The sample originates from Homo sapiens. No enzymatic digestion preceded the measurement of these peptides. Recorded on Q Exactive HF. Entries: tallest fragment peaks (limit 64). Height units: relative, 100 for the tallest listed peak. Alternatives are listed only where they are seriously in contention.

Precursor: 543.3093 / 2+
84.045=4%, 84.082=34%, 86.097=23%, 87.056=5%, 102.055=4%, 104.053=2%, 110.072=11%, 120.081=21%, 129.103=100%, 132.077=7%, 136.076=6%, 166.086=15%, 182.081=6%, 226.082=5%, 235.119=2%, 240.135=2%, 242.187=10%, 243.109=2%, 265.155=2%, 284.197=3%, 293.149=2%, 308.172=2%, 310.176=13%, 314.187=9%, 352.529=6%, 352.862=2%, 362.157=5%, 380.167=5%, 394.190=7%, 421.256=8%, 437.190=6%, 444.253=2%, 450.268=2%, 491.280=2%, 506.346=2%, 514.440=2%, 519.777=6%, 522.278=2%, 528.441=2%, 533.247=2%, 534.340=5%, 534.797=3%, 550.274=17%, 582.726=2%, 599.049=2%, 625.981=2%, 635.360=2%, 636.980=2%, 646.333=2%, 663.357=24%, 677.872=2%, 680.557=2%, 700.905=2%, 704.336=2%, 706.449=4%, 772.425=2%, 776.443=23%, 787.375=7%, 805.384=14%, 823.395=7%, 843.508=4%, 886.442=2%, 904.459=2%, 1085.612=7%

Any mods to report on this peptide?
Nope.

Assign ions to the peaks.
182.081: y1 +Y; 310.176: y2 +K; 706.449: y6; 843.508: y7 +H; 243.109: b2 +NQ; 380.167: b3 +H; 437.190: b4 +G; 550.274: b5 +I; 663.357: b6 +I; 776.443: b7 +L; 293.149: y2-NH3; 226.082: b2-NH3; 362.157: b3-H2O; 533.247: b5-NH3; 646.333: b6-NH3; 87.056: a1; 522.278: a5; 635.360: a6; 534.797: prec-NH3++; 1085.612: prec; 284.197: int(GII); 308.172: int(HGI); 421.256: int(HGII); 84.045: imm Q-NH3; 84.082: imm K-NH3; 86.097: imm L/I; 110.072: imm H; 136.076: imm Y

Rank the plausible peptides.
1) NQHGIILKY - 0.99